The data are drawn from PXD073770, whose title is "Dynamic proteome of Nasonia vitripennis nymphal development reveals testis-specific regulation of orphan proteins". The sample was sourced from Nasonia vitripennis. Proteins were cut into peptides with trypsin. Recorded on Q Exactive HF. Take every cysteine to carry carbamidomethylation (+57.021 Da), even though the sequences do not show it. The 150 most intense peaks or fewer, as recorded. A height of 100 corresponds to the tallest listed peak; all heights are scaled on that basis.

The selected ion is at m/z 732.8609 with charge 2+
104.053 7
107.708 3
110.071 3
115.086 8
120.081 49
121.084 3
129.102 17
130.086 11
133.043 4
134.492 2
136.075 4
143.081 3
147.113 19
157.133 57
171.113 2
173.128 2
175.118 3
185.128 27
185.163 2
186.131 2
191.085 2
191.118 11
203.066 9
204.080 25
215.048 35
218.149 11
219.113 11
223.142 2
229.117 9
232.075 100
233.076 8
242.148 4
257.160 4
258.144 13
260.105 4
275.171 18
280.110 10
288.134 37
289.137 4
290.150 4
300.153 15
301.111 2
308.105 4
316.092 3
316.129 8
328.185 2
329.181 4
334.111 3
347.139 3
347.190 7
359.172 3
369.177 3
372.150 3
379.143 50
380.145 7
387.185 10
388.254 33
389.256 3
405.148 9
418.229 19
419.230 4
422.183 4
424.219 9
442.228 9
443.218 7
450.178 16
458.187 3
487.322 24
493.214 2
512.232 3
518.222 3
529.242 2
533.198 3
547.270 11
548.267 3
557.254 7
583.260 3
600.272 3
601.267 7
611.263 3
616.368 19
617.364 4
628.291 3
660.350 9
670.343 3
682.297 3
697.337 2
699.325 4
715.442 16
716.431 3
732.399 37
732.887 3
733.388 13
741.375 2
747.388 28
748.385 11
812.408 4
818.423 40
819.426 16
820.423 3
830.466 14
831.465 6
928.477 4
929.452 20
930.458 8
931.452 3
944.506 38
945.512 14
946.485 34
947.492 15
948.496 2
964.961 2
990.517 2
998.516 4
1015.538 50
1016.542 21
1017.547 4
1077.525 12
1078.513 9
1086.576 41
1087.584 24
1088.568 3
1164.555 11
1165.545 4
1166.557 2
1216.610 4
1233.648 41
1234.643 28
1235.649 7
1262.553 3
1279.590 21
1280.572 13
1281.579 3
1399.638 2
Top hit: ACFAANDVEVLQK (prob. 0.99)
Modifications: only the fixed ones
Calculated mass: 1463.7079 Da
Mass error: -0.4 ppm
Matched intensity: 51%
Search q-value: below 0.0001
From protein: Menorin-like domain-containing protein (100115541, A0A7M7ILL9)
Protein's organism: Nasonia vitripennis
Neutral mass: 1463.707 Da
Residues whose order the peaks leave open: D7-V8
Marked peaks:
115.086 internal AA-CO
120.081 immonium F
121.084 immonium F isotope
129.102 y1-H2O
130.086 y1-NH3
133.043 immonium C(cam)
143.081 internal AA
147.113 y1
191.118 internal FA-CO
204.080 a2
219.113 internal FA
229.117 internal VE
232.075 b2
233.076 b2 isotope
242.148 internal LQ
257.160 y2-H2O
258.144 y2-NH3
275.171 y2
280.110 internal CF-CO
290.150 internal FAA
301.111 internal AND
308.105 internal CF
328.185 internal VEV
372.150 internal AAND
379.143 b3
380.145 b3 isotope
388.254 y3
389.256 y3 isotope
422.183 a4
450.178 b4
458.187 internal NDVE
487.322 y4
616.368 y5
697.337 y12^2
830.466 y7
831.465 y7 isotope
944.506 y8
945.512 y8 isotope
998.516 y9-NH3
1015.538 y9
1016.542 y9 isotope
1017.547 y9 2nd isotope
1086.576 y10
1087.584 y10 isotope
1216.610 y11-NH3
1233.648 y11
1234.643 y11 isotope
1235.649 y11 2nd isotope
Likely interfering peptide: ALDSMQASLEAEAK/2 at m/z 732.36, with b2 185.128, y2 218.149, b3 300.153, y3 347.190, b4 387.185, y4 418.229, y5 547.270, y6 660.350, y7 747.388, y8 818.423, y9 946.485, y10 1077.525, y11 1164.555